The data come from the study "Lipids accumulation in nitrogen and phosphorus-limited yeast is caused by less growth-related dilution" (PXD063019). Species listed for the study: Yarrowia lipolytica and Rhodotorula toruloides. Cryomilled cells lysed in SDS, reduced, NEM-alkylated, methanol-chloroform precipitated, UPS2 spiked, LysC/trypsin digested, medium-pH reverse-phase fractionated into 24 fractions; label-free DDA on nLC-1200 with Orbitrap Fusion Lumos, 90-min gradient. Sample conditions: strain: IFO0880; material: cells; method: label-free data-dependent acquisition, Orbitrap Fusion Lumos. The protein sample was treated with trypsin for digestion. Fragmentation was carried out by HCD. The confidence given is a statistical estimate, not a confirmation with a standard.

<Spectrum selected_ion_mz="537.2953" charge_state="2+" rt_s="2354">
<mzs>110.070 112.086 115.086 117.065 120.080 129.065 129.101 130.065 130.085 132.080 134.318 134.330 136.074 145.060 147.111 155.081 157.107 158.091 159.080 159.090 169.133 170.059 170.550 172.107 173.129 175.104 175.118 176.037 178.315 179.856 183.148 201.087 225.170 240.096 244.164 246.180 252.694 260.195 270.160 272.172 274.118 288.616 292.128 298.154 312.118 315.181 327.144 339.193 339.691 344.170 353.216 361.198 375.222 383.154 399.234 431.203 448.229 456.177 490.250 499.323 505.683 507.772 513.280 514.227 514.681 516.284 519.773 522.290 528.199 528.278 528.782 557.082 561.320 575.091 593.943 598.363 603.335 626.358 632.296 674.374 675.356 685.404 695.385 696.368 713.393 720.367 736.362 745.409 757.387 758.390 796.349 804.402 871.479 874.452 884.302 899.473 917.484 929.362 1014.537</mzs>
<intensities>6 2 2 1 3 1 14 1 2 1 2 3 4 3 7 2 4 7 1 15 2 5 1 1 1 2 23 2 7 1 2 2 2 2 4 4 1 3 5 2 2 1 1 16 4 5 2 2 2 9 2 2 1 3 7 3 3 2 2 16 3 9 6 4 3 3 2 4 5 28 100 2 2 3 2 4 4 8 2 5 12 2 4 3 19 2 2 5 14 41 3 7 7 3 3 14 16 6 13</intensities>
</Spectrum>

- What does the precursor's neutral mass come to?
  A neutral mass of 1072.576 Da follows from (m/z − 1.00728) × 2.

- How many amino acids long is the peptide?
  Residues: 8.

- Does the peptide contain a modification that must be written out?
  No modification to report.

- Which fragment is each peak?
    175.12 y1+ +R
  361.20 y2+ +W
  448.23 y3+ +S
  561.32 y4+ +L
  675.36 y5+ +N
  804.40 y6+ +E
  917.48 y7+ +L
  399.23 b3+ +RLE
  513.28 b4+ +N
  626.36 b5+ +L
  713.39 b6+ +S
  899.47 b7+ +W
  157.11 y1-H2O+
  158.09 y1-NH3+
  344.17 y2-NH3+
  431.20 y3-NH3+
  695.39 b6-H2O+
  696.37 b6-NH3+
  598.36 a5+
  871.48 a7+
  528.78 parent-NH3++
  274.12 SW internal
  112.09 immonium R-NH3
  159.09 immonium W

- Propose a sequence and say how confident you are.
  {"RLENLSWR": "99%"}